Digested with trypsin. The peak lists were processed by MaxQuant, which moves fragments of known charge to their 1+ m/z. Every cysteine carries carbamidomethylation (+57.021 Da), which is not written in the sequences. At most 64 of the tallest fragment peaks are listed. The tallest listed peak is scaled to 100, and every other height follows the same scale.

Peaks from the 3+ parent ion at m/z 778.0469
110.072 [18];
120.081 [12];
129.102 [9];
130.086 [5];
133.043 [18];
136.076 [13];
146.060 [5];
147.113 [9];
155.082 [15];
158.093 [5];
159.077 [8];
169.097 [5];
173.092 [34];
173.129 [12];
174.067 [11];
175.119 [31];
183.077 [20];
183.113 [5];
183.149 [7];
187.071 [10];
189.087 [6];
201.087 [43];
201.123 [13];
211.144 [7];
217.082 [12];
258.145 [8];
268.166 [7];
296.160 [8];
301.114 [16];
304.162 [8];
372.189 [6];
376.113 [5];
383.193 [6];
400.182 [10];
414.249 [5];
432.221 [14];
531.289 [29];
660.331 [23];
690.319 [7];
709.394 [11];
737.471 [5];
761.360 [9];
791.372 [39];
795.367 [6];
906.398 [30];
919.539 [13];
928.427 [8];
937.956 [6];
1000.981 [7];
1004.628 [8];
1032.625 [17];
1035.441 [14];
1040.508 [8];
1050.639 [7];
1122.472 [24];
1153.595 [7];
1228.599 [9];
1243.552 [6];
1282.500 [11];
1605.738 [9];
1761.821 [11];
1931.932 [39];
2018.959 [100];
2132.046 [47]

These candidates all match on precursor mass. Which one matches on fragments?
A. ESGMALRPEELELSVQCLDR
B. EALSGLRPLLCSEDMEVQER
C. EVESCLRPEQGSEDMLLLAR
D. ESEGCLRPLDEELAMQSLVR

The answer is B.

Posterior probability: 99%
Fragment assignments: 133.043 [immonium C(cam)], 158.093 [y1-NH3], 173.092 [a2], 173.129 [int(LS-CO)], 175.119 [y1], 183.077 [b2-H2O], 183.113 [int(LS-H2O)], 183.149 [int(PL-CO)], 189.087 [int(SE-CO)], 201.087 [b2], 201.123 [int(LS)], 211.144 [int(PL)], 217.082 [int(SE)], 258.145 [int(LSG)], 296.160 [b3-H2O], 304.162 [y2], 383.193 [b4-H2O], 414.249 [int(SGLR)], 432.221 [y3], 531.289 [y4], 660.331 [y5], 709.394 [b7-H2O], 791.372 [y6], 906.398 [y7], 919.539 [b9-H2O], 937.956 [y15^2], 1000.981 [y17-H2O^2], 1032.625 [b10-H2O], 1035.441 [y8], 1050.639 [b10], 1122.472 [y9], 1282.500 [y10], 1605.738 [y13], 1761.821 [y14], 1931.932 [y16], 2018.959 [y17], 2132.046 [y18]